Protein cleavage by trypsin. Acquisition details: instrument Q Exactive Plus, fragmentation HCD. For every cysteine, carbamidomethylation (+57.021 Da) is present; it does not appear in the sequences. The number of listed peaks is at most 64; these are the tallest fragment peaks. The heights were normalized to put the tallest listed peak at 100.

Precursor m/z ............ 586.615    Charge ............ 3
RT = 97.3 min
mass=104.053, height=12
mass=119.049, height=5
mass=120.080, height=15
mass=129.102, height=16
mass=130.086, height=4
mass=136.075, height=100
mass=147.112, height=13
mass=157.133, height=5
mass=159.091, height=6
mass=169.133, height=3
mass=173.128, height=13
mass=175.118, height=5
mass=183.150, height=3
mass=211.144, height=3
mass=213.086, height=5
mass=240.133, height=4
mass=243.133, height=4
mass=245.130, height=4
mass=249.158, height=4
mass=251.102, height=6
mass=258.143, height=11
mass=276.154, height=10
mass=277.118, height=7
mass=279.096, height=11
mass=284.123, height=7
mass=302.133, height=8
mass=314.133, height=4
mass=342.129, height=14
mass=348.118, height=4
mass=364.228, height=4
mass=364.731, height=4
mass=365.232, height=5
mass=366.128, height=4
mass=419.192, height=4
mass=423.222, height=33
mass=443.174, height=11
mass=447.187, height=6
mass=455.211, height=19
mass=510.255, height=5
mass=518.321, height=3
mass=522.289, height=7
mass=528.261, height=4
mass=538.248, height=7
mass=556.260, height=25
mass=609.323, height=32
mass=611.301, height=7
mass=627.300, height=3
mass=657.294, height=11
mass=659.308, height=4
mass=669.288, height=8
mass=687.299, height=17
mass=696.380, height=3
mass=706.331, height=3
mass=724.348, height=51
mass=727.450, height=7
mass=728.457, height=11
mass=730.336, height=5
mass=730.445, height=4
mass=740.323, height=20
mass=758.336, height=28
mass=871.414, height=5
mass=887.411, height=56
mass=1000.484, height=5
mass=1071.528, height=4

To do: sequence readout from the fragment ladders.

The precursor is at m/z 586.615, its charge is 3+, and its neutral mass is 1756.823 Da.

Take water plus a proton (19.018) as the start and read the y series from the C-terminus:
y1 147.112: +128.094 = K
y2 276.154: +129.042 = E
y3 423.222: +147.068 = F
y4 522.289: +99.067 = V
y5 609.323: +87.034 = S
y6 724.348: +115.025 = D
y7 887.411: +163.063 = Y
y8 1000.484: +113.073 = L/I
y9 1071.528: +71.044 = A
Delta mass, final y ion to intact peptide (MH+): 686.30 = a stretch that the mass alone does not identify

b series, read from the N-terminus, beginning at a proton (1.007):
b? 314.133: +313.126 = a stretch that the mass alone does not identify
b? 443.174: +129.041 = E
b? 556.260: +113.086 = L/I
b? 687.299: +131.039 = M
b? 758.336: +71.037 = A
b? 871.414: +113.078 = L/I

These steps get as far as <gap 313.126>ELMALYDSVFEK, leaving the gaps open. Each L may be isoleucine.

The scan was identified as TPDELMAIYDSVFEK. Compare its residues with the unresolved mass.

Gap 313.126 -> TPD (313.127)
Whole peptide: calculated 1756.823 Da, measured 1756.823.

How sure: almost certain
Peak assignments: Imm-Y (136.075); y7 (887.411); y6 (724.348); y3 (423.222); y5 (609.323); b7 (758.336); b5 (556.260); b7-18 (740.323); internal PDEL (455.211); b6 (687.299); y1-18 (129.102); Imm-F (120.080); internal PDE (342.129); y1 (147.112); Imm-M (104.053); internal YD (279.096); y2-18 (258.143); b4 (443.174); y2 (276.154); internal DSV (302.133); b6-18 (669.288); y4 (522.289); internal FE (277.118); internal DSV-18 (284.123); b5-18 (538.248); internal YD-28 (251.102); a7 (730.336); b8 (871.414); y8 (1000.484); internal PD (213.086); internal YDS (366.128); y1-17 (130.086); a5 (528.261); internal YDS-18 (348.118); a6 (659.308); b3 (314.133); internal EL (243.133); y9 (1071.528); internal LM (245.130); y6-18 (706.331)